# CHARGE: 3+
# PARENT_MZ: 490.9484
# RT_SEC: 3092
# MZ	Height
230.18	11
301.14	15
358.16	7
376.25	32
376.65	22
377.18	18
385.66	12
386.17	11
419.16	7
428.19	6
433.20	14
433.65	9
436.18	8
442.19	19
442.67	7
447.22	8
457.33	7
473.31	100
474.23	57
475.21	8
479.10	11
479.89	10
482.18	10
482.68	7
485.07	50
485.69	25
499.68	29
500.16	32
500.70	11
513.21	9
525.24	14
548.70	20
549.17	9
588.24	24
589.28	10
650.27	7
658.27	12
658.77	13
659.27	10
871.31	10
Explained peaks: 376.25 y1 +K(tmt), 588.24 y3 +DP, 386.17 b1 +(tmt)-R, 548.70 b8(2+), 433.20 b6-H2O(2+), 442.19 b6(2+) or y6-H2O(2+), 473.31 y2 or b2, 499.68 y7(2+) or b7(2+), 485.07 precursor-H2O(3+), 589.28 y3 13C
Possible sequences:
* (tmt)-RSPSPEDPK(tmt) 70%
* (tmt)-TGHSGTLDPK(tmt) 10%
The fragments do not clearly separate these candidates.
Neutral mass: 1469.823 Da

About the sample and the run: Species listed for the study: Homo sapiens and Bos taurus. The study maps C-terminal cyclic imide post-translational modifications in proteins and tests whether the E3 ligase adaptor cereblon recognises them as degrons. Proteomes of tissues (red blood cells, bovine lens) and human cell lines were profiled by TMT-labelled quantitative proteomics to see how cereblon regulates these modifications globally. Conditions of this sample: strain: MM.1S; material: cells. Cleavage enzyme: trypsin. MS2 spectra: CID, acquired on Orbitrap Fusion Lumos. Fragment m/z values are accurate only to about 0.5.